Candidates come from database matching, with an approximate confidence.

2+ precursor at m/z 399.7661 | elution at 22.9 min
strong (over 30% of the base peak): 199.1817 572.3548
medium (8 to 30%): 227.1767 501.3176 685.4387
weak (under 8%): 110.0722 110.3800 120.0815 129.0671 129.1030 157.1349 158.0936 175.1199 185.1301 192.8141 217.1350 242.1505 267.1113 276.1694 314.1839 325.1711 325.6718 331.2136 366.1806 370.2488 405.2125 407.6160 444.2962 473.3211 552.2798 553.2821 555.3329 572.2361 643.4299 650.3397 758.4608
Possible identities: {"LLAGLGVR": "very high"}
Mods: none
Theoretical neutral mass: 797.5123 Da
Error: +6.7 ppm
Explained intensity: 79%
Bond coverage: 6 of 7
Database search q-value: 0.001
Protein match: Purine nucleoside phosphorylase (C3Y92_14730, A0A4P6HMJ1)
Measured neutral mass: 797.518 Da
Marked peaks: 129.0671: int. AG, 157.1349: int. LA-CO, 158.0936: y1-NH3, 175.1199: y1, 185.1301: int. LA, 199.1817: a2, 227.1767: b2, 242.1505: int. LAG, 314.1839: y3-NH3, 331.2136: y3, 444.2962: y4, 501.3176: y5, 555.3329: y6-NH3, 572.3548: y6, 685.4387: y7

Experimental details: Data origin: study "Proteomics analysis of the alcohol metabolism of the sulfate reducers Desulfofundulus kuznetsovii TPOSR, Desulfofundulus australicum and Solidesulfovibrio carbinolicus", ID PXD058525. Sample details: material: cells; genotype: wild type; treatment: electron donor: ethanol; dose: 20 mM; medium: sulfate basal medium with cobalt and vitamin B12; time: mid-exponential phase. Proteins were proteolysed with trypsin. Instrument: Orbitrap Exploris 480, HCD.